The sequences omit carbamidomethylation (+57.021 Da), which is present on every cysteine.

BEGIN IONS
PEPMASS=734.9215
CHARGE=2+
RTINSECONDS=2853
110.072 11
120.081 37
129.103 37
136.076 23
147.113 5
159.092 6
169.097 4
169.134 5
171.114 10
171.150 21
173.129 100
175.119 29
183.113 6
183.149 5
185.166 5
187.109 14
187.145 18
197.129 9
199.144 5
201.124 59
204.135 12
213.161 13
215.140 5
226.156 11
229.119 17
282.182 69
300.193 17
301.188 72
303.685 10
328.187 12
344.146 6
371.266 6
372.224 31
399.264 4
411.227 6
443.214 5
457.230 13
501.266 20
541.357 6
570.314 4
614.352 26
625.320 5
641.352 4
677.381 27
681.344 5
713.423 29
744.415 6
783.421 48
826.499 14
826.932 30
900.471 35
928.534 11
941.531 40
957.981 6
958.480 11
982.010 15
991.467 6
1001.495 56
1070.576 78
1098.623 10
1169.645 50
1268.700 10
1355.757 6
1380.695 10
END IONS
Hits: none found

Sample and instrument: Biological source: Burkholderia sp. H5.7(2011). The sample: strain: SRS-46; genome: SAMN08567954; material: cells; treatment: uranyl nitrate; dose: 1000 µM uranium; time: 1 day; medium: 4 M medium with 0.04% yeast extract. Digestion enzyme: trypsin. Spectrometer: Q Exactive.